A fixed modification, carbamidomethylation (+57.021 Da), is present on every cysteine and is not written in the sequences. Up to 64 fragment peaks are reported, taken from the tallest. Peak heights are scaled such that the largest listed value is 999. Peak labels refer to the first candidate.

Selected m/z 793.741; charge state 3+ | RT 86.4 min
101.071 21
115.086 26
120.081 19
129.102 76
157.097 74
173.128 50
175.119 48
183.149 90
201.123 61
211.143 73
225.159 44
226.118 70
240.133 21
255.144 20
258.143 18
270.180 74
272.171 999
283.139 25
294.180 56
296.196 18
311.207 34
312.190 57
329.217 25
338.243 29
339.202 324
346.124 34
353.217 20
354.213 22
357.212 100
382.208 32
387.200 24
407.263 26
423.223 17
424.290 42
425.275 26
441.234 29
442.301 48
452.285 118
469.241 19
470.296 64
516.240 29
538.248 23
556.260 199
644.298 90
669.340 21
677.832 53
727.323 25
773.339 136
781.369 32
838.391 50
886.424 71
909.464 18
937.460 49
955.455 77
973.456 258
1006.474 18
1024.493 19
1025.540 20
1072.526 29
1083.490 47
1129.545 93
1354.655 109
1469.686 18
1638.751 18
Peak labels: 272.17 = y2, 339.20 = b4-H2O, 973.46 = y8, 556.26 = internal-PITED, 773.34 = y6, 452.29 = b5-H2O, 1354.66 = y12, 357.21 = b4, 1129.55 = y10, 644.30 = y5, 183.15 = internal-LP-CO, 955.46 = y17++, 129.10 = a2, 270.18 = b3, 157.10 = b2, 211.14 = internal-LP, 886.42 = y7, 226.12 = internal-PQ, 470.30 = b5, 201.12 = internal-LS, 312.19 = internal-PIT, 294.18 = internal-PIT-H2O, 677.83 = y12++, 173.13 = internal-LS-CO, 175.12 = y1, 442.30 = a5, 346.12 = internal-TED, 382.21 = internal-PQGV, 516.24 = y4, 441.23 = internal-PITE, 1072.53 = y9, 425.28 = internal-LPIT, 283.14 = internal-PQG, 329.22 = a4, 387.20 = y3, 101.07 = immonium Q, 1025.54 = b10, 255.14 = y2-NH3, 469.24 = internal-PQGVS, 1469.69 = y13
First choice: GVLSLPITEDPQGVSLEQEDPR
Confidence: high
Other possibilities: none close
Modified residues: none
Elemental formula: C102H167N27O38
From protein: phosphomevalonate kinase (AXG93_2255s1020, A0A176W6W8)
Order not fixed by the main ion series: G1-V2, P6-E9, P11-Q12

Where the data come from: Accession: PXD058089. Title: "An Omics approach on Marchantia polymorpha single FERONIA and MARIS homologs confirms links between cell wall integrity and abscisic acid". The origin of the sample is Marchantia polymorpha. Sample conditions: run type: fraction series; material: thallus with rhizoids; pooled conditions: Tak-1, Tak-2, Mpfer-1, Mpmri-1; extract: strong cation exchange fractionation; fraction: SCX fraction 5. Proteins were digested with trypsin. Mass spectrometer: Q Exactive Plus. Fragmentation method: HCD.